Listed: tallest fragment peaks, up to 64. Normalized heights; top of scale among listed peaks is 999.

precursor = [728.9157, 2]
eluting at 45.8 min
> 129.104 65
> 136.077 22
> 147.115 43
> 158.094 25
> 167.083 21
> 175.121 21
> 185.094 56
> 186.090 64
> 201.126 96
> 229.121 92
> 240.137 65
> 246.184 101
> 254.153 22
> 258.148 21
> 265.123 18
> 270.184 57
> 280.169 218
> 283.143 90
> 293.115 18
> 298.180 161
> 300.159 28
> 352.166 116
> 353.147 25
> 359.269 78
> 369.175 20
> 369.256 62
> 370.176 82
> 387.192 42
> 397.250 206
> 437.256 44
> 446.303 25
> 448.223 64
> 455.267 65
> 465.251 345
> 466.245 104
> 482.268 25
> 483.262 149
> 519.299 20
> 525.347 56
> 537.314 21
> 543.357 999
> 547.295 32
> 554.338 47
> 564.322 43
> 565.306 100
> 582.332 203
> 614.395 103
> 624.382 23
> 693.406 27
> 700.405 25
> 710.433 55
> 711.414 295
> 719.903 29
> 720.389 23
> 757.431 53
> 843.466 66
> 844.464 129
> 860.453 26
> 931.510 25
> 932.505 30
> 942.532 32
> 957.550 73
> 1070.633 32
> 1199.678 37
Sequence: EKEILSGPDILSR
Probability: 90%
Alternatives: none found
Elemental formula: C63H109N17O22; Monoisotopic mass: 1455.7933 Da; Bond coverage: 7 of 12
Ion assignments:
| m/z | ion |
|---|---|
| 175.12 | y1+ +R |
| 700.41 | y6+ |
| 757.43 | y7+ +G |
| 844.46 | y8+ +S |
| 957.55 | y9+ +L |
| 1070.63 | y10+ +I |
| 1199.68 | y11+ +E |
| 258.15 | b2+ +EK |
| 387.19 | b3+ +E |
| 158.09 | y1-NH3+ |
| 240.14 | b2-H2O+ |
| 482.27 | b4-H2O+ |
| 719.90 | precursor-H2O++ |

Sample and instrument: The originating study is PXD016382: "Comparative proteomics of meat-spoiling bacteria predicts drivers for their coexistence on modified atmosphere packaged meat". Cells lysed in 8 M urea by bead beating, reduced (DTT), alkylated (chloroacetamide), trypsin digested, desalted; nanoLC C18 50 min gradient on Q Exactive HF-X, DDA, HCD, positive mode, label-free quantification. Sample details: material: bacterial cells; medium: meat simulation medium; time: exponential growth phase. Digestion: trypsin. Mass spectrometer Q Exactive HF-X, fragmentation HCD.